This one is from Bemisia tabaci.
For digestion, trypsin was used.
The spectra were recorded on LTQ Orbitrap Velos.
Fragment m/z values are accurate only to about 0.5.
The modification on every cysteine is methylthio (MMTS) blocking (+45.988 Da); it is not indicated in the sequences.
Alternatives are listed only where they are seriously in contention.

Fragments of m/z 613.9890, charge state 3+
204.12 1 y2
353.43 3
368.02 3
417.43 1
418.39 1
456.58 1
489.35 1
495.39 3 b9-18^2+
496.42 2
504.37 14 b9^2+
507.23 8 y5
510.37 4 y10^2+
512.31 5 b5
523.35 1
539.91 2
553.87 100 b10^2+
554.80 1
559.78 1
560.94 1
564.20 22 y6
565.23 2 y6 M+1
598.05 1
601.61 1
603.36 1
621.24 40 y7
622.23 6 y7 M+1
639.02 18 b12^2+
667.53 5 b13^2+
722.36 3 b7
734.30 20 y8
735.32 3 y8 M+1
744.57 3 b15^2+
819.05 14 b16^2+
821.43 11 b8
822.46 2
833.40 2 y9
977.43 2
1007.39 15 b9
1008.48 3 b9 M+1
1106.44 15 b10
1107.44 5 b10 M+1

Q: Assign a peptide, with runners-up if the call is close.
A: VPTDVPIVWVLGGPGCGK
Posterior probability: 99%

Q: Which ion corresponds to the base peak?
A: The peak at m/z 553.87 is b10^2+: the first 10 residues (VPTDVPIVWV), charge 2+.